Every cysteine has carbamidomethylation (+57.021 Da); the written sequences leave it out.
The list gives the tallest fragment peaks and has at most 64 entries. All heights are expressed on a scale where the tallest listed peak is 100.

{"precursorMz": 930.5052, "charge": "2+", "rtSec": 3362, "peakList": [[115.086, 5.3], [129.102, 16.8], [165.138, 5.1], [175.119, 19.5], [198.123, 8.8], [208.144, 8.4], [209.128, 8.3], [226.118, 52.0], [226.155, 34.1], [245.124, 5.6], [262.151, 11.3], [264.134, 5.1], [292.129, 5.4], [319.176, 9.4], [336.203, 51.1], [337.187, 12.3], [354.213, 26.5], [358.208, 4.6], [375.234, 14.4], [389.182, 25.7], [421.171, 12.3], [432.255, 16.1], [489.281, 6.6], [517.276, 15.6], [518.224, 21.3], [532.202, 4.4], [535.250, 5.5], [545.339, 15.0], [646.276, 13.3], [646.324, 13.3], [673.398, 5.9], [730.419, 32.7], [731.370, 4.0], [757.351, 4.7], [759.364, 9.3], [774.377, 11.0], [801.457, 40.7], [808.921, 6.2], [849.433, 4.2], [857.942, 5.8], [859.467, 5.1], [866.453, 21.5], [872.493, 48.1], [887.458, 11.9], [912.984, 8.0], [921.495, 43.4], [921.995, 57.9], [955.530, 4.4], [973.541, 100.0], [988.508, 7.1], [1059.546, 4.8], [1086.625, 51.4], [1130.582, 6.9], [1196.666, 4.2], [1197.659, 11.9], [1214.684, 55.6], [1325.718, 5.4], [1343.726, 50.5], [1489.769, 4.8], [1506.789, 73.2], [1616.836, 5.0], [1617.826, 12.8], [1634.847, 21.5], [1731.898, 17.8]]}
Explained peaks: 175.119 -> y1 +R, 262.151 -> y2 +S, 375.234 -> y3 +L, 545.339 -> y5 +GI, 673.398 -> y6 +Q, 730.419 -> y7 +G, 801.457 -> y8 +A, 872.493 -> y9 +A, 973.541 -> y10 +T, 1086.625 -> y11 +L, 1214.684 -> y12 +Q, 1343.726 -> y13 +E, 1506.789 -> y14 +Y, 1634.847 -> y15 +Q, 1731.898 -> y16 +P, 866.453 -> y16^2+, 226.155 -> b2 +KP, 354.213 -> b3 +Q, 517.276 -> b4 +Y, 646.324 -> b5 +E, 774.377 -> b6 +Q, 887.458 -> b7 +L, 988.508 -> b8 +T, 1059.546 -> b9 +A, 1130.582 -> b10 +A, 245.124 -> y2-NH3, 358.208 -> y3-NH3, 955.530 -> y10-H2O, 1196.666 -> y12-H2O, 1197.659 -> y12-NH3, 1325.718 -> y13-H2O, 1489.769 -> y14-NH3, 1616.836 -> y15-H2O, 1617.826 -> y15-NH3, 808.921 -> y15-H2O^2+, 857.942 -> y16-NH3^2+, 208.144 -> b2-H2O, 209.128 -> b2-NH3, 336.203 -> b3-H2O, 337.187 -> b3-NH3, 757.351 -> b6-NH3, 489.281 -> a4, 859.467 -> a7, 921.495 -> prec-H2O^2+, 921.995 -> prec-NH3^2+, 198.123 -> PQ-CO internal, 226.118 -> PQ internal, 264.134 -> QY-CO internal, 292.129 -> QY internal, 389.182 -> PQY internal, 421.171 -> QYE internal, 518.224 -> PQYE internal, 759.364 -> PQYEQL internal
Interpretation: KPQYEQLTAAGQGILSR, probability 0.99
Modifications: none
Chemical formula: C81H134N24O26
Monoisotopic mass: 1858.9901 Da
Error: +3.1 ppm
Share of listed intensity explained: 92%
Protein: Dystonin (DST, Q03001)
Position in protein: 4679-4695
Species: Homo sapiens
Observed mass: 1858.996 Da

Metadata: Sampled organism(s): Homo sapiens. Conditions of this sample: clinical group: histologically normal; time: adult; material: frontal cortex; extract: basic reversed-phase peptide fractionation; method: basic reversed-phase fractionation, LTQ Orbitrap Elite; fraction: 13. Protein digestion was performed with trypsin. The experiment used HCD for fragmentation.